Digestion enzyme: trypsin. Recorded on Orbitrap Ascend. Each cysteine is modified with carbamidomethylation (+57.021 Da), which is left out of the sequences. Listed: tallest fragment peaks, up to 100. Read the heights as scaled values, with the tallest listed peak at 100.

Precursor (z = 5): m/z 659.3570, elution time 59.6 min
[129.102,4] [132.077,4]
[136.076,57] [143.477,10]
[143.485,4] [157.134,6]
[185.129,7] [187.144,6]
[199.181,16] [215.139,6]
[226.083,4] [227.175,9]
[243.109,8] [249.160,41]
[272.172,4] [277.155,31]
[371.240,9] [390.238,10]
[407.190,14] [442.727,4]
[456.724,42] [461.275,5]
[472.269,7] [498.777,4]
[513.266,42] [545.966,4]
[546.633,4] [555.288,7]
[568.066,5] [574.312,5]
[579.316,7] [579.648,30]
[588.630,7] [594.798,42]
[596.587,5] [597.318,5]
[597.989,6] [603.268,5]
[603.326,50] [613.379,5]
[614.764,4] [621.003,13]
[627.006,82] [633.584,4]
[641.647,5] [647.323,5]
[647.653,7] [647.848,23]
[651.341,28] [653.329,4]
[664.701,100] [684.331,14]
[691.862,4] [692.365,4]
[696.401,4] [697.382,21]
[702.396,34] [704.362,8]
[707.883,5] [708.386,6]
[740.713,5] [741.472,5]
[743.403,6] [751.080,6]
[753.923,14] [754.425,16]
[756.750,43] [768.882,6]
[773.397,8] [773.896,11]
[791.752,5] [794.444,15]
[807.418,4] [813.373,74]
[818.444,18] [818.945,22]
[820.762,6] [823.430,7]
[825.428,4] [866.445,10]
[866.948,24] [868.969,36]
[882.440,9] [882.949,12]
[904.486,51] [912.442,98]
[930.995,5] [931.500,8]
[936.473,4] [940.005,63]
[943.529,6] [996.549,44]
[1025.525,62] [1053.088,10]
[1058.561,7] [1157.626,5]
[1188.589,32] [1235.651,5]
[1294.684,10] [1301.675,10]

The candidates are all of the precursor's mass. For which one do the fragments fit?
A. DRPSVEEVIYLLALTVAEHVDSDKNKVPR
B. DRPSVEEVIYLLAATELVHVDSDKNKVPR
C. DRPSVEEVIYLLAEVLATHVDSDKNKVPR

Candidate B: DRPSVEEVIYLLAATELVHVDSDKNKVPR. b and y ions matched to peaks: 35 for A, 41 for B and 35 for C.

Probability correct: 0.99
Fragment ions: 272.172 -> y2; 371.240 -> y3; 613.379 -> y5; 741.472 -> y6; 943.529 -> y8; 472.269 -> y8^2; 1058.561 -> y9; 1157.626 -> y10; 579.316 -> y10^2; 1294.684 -> y11; 647.848 -> y11^2; 697.382 -> y12^2; 753.923 -> y13^2; 818.444 -> y14^2; 545.966 -> y14^3; 868.969 -> y15^2; 579.648 -> y15^3; 904.486 -> y16^2; 603.326 -> y16^3; 940.005 -> y17^2; 627.006 -> y17^3; 996.549 -> y18^2; 664.701 -> y18^3; 1053.088 -> y19^2; 702.396 -> y19^3; 756.750 -> y20^3; 794.444 -> y21^3; 555.288 -> b5; 684.331 -> b6; 813.373 -> b7; 407.190 -> b7^2; 912.442 -> b8; 456.724 -> b8^2; 1025.525 -> b9; 513.266 -> b9^2; 1188.589 -> b10; 594.798 -> b10^2; 1301.675 -> b11; 651.341 -> b11^2; 707.883 -> b12^2; 743.403 -> b13^2; 930.995 -> y17-H2O^2; 931.500 -> y17-NH3^2; 157.134 -> int. LA-CO; 185.129 -> int. LA; 199.181 -> int. LL-CO; 227.175 -> int. LL; 249.160 -> int. IY-CO; 277.155 -> int. IY; 390.238 -> int. IYL; 461.275 -> int. YLLA; 136.076 -> Imm-Y; 708.386 -> b12^2 13C; 754.425 -> y13^2 13C; 818.945 -> y14^2 13C